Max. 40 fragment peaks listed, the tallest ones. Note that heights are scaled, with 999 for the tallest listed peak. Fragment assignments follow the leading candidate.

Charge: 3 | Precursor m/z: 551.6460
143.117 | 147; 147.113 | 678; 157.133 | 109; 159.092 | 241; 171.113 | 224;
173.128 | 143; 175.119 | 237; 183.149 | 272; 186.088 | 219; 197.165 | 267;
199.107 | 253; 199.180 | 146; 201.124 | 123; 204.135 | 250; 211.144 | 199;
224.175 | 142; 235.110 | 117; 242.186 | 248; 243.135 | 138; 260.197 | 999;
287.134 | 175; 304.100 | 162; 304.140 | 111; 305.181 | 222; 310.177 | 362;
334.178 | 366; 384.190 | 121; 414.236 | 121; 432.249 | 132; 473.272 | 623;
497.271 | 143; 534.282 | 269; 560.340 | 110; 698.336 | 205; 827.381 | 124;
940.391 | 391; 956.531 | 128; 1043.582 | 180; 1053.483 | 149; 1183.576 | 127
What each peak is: 147.113 [y1+]; 183.149 [a2+]; 211.144 [b2+]; 242.186 [y2-H2O+]; 260.197 [y2+]; 287.134 [int TGQ]; 384.190 [int PTGQ]; 414.236 [y4-H2O+]; 432.249 [y4+]; 497.271 [b5+]; 560.340 [y5+]; 1043.582 [y10+]
Likeliest peptide: LPTGQISGPEIKGDLK, probability 99%
PTMs: none
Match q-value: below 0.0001
Source protein: AHNAK nucleoprotein (AHNAK, A0A3Q1NE82)
Organism: Bos taurus
Order taken from the database: L1-P2, T3-Q5, S7-I11, G13-D14

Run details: Origin (species): Bos taurus. Experimental condition: material: anterior pituitary; time: 21 weeks of age. The protease used was trypsin. These are HCD spectra acquired on Q Exactive HF.